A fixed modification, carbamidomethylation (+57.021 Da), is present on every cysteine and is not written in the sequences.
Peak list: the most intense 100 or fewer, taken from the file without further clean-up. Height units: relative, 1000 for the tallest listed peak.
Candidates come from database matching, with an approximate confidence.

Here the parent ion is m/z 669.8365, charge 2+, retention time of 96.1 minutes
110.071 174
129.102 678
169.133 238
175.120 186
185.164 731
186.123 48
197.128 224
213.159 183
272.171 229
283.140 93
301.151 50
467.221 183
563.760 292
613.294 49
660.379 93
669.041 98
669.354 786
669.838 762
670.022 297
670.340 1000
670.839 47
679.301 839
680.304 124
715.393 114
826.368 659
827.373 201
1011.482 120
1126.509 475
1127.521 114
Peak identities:
175.120 → y1 +R
467.221 → y3 +YE
679.301 → y5 +PD
826.368 → y6 +F
1011.482 → y8 +GK
1126.509 → y9 +D
563.760 → y9++
613.294 → y10++ +V
213.159 → b2 +LV
185.164 → a2
669.838 → precursor++
186.123 → int(GK)
301.151 → int(DGK)
670.340 → precursor++ isotope
670.839 → precursor++ 2nd isotope
680.304 → y5 isotope
827.373 → y6 isotope
1127.521 → y9 isotope
Possible sequences:
  LVDGKFPDYER [99%]
PTMs: none; Monoisotopic mass: 1337.6616 Da; Mass error: -2.3 ppm; Intensity explained: 67%; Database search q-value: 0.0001; Neutral mass: 1337.658 Da; Order not fixed by the main ion series: G4-K5, P7-D8, Y9-E10

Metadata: The sample was obtained from Pseudomonas putida KT2440. Recorded for this sample: strain: PaW85 (KT2440 isogenic); material: whole cells; genotype: rluA deletion; medium: M9 glucose + casamino acids; time: mid-log phase. The peptides come from proteins digested with trypsin. Note that the instrument was LTQ Orbitrap XL.